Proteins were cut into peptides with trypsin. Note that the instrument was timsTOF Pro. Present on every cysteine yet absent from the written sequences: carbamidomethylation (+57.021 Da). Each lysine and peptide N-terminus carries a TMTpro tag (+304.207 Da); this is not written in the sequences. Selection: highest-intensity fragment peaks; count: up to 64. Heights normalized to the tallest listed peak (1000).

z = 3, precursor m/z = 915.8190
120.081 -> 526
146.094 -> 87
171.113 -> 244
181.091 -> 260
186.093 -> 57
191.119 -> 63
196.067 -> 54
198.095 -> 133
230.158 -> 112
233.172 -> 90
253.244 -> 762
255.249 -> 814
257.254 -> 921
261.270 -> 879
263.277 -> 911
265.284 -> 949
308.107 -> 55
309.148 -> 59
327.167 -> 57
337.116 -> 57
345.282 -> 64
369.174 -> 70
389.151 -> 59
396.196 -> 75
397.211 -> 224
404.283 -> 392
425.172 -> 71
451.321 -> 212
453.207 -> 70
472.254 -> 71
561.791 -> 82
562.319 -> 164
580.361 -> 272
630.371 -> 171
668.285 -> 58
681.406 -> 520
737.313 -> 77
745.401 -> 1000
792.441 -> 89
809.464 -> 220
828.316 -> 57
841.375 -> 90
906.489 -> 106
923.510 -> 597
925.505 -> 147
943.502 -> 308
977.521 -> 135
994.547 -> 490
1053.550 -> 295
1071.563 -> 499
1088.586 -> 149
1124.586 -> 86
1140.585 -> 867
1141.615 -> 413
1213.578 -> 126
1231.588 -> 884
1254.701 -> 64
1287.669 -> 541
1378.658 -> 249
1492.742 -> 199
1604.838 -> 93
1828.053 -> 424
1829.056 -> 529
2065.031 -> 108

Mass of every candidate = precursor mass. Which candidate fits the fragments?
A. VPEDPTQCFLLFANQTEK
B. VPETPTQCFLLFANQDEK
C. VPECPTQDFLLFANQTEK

Option A: VPEDPTQCFLLFANQTEK. Count of matched b and y ions: 17 for A, 4 for B and 14 for C.

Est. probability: 99%
What each peak is:
- 120.081: imm. F
- 308.107: internal CF
- 327.167: internal PTQ
- 404.283: b1
- 451.321: y1
- 580.361: y2
- 630.371: b3
- 668.285: internal PEDPTQ
- 681.406: y3
- 745.401: b4
- 792.441: y4-NH3
- 809.464: y4
- 906.489: y5-NH3
- 923.510: y5
- 925.505: b6-H2O
- 943.502: b6
- 977.521: y6-NH3
- 994.547: y6
- 1053.550: b7-H2O
- 1071.563: b7
- 1124.586: y7-NH3
- 1141.615: y7
- 1213.578: b8-H2O
- 1231.588: b8
- 1254.701: y8
- 1378.658: b9
- 1604.838: b11
- 2065.031: b15